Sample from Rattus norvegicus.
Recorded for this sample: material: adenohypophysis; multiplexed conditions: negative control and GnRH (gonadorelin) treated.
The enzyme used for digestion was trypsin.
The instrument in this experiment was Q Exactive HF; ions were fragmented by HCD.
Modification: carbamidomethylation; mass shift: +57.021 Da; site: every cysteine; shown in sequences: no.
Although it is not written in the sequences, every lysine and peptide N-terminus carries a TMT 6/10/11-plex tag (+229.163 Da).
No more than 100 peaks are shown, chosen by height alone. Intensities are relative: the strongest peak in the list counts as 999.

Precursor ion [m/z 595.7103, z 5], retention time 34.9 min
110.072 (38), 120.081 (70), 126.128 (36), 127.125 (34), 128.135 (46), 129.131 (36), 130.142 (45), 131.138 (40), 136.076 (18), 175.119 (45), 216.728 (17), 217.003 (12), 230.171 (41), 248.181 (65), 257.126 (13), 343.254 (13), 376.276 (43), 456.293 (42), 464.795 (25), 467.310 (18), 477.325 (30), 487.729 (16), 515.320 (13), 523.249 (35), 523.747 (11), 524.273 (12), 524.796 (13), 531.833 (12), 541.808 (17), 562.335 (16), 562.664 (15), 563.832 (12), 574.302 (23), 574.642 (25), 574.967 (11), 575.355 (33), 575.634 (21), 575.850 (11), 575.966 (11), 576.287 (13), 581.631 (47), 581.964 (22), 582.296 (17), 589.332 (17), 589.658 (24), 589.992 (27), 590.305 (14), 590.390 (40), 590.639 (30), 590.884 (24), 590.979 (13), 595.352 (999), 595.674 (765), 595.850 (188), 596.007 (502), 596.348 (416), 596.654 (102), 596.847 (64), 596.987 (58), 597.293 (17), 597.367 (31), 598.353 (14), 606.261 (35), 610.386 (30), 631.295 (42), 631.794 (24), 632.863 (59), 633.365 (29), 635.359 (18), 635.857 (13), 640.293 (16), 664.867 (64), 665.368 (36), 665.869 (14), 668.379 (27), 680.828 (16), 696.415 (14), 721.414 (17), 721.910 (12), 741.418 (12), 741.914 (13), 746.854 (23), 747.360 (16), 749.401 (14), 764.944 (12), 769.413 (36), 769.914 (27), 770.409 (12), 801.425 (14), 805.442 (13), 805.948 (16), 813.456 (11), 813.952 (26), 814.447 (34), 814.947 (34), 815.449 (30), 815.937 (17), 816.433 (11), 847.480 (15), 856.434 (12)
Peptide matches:
1. NNYHSEAFSVNFADSEEAKK	0.99
Modified residues: only the fixed ones | Formula: C123[13C]12H203N30[15N]3O42 | Intensity explained: 15% | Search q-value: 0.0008 | Measured neutral mass: 2973.515 Da | Order not shown by the fragments: N1-E6, F8-S9, V10-N11, D14-S15, E17-K19
Fragment assignments: 110.07: Imm-H; 120.08: Imm-F; 126.13: reporter ion; 127.13: reporter ion; 128.14: reporter ion; 129.13: reporter ion; 130.14: reporter ion; 131.14: reporter ion; 136.08: Imm-Y; 230.17: intact tag; 376.28: y1; 467.31: y4^2; 487.73: b6^2; 523.25: b7^2; 523.75: b7^2 iso1; 531.83: y5^2; 631.30: b9-H2O^2; 631.79: b9-H2O^2 iso1; 632.86: y7^2; 633.37: y7^2 iso1; 640.29: b9^2; 668.38: y8^2; 680.83: b10-H2O^2; 741.91: y9^2; 746.85: b11^2; 747.36: b11^2 iso1